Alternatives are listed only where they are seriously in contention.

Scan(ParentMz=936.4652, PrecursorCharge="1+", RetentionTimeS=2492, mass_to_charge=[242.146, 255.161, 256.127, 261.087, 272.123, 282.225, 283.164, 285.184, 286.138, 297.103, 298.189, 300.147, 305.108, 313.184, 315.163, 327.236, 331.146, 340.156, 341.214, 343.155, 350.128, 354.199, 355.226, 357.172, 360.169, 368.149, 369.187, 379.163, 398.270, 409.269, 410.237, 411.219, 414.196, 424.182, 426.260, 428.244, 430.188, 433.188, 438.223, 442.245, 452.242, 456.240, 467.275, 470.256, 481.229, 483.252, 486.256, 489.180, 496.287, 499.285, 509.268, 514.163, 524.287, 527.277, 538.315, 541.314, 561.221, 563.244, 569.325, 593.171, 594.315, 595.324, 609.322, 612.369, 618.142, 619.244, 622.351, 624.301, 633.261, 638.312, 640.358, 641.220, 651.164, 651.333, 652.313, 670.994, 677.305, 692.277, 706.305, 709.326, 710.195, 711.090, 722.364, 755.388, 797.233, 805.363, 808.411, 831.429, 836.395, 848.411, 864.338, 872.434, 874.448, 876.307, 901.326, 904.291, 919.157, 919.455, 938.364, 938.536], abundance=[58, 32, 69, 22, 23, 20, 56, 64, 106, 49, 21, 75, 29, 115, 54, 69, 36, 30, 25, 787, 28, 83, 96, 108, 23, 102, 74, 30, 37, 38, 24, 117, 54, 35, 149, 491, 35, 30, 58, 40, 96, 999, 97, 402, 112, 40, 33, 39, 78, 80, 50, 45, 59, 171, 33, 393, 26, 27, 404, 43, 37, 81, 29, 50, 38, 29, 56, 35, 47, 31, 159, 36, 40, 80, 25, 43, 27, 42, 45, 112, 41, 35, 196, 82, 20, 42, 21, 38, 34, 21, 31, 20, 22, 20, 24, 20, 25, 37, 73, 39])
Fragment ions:
297.10: y_2 +DY
368.15: y_3 +A
481.23: y_4 +I
594.32: y_5 +I
651.33: y_6 +G
722.36: y_7 +A
286.14: b_3 +DVA
343.16: b_4 +G
456.24: b_5 +I
569.33: b_6 +I
640.36: b_7 +A
755.39: b_8 +D
350.13: y_3-H2O
438.22: b_5-H2O
622.35: b_7-H2O
315.16: a_4
428.24: a_5
612.37: a_7
919.46: precursor-NH3
242.15: internal-AGI
341.21: internal-VAGI
355.23: internal-AGII
Likeliest peptide: DVAGIIADY
Confidence: 0.99
PTMs: none | Chemical formula: C42H65N9O15 | Precursor error: -2.2 ppm | Share of listed intensity explained: 48% | Cleavages seen: 7 of 8 | Neutral mass: 935.458 Da | Residues the ladder does not order: D1-V2

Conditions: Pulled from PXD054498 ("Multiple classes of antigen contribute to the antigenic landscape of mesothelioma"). The sample comes from Homo sapiens. No digest: the peptides were measured without adding a protease. Data acquired on Bruker Daltonics timsTOF series.